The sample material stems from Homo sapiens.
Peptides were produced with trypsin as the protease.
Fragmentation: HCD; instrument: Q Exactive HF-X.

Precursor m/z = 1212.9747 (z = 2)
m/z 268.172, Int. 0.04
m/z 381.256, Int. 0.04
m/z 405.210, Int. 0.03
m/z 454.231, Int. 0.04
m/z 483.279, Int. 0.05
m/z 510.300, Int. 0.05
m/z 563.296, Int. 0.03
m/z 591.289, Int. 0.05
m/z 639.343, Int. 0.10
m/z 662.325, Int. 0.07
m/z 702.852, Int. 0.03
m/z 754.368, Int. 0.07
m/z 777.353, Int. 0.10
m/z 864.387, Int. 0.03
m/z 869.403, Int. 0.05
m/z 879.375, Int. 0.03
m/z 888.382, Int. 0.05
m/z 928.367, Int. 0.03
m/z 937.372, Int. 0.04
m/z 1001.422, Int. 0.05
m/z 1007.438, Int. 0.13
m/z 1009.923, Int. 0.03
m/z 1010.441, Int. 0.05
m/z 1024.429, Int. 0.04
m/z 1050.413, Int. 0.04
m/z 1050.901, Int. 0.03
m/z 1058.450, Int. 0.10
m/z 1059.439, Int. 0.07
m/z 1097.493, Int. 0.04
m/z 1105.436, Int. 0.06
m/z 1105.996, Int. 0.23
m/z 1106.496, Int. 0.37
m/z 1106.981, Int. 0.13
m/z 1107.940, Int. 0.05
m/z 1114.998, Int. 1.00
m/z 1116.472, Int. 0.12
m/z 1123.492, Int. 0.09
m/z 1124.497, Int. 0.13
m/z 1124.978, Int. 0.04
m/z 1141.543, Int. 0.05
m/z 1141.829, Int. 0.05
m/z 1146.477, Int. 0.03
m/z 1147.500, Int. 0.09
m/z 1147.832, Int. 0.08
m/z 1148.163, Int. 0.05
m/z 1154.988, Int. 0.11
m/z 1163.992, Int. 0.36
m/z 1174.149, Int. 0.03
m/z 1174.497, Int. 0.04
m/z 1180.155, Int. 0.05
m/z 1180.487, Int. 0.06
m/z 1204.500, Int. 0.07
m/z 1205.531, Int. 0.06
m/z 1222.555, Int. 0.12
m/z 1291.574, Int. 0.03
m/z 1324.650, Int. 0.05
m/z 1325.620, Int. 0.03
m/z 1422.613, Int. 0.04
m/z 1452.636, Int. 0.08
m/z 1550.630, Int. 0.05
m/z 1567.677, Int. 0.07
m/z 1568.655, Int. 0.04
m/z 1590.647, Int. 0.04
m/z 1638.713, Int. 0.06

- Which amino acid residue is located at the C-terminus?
  R, that is, arginine.

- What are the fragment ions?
  y(2): 268.172
y(3): 381.256
y(4): 510.300
y(5): 639.343
y(6): 754.368
y(7): 869.403
b(4): 454.231
b(5): 591.289
b(6): 662.325
b(7): 777.353
b(8): 864.387
b(9): 1024.429
b(10): 1123.492
b(11): 1222.555
y(13)-H3PO4: 1550.630
y(16)-H3PO4(2+): 937.372
b(11)-NH3: 1205.531
b(12)-H3PO4: 1291.574
a(5): 563.296
precursor-H3PO4(2+): 1163.992

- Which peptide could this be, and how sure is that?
  LPQDHADSC(+57.02)VVS(+79.97)S(+79.97)DDEELSR(+6.02)
How sure: confident

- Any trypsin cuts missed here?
  No, none.

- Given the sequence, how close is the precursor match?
  We calculate m/z 1212.9715, so the error is +2.6 ppm.

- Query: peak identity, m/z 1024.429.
  m/z 1024.429, ion b(9), the first 9 residues (LPQDHADSC), charge 1+.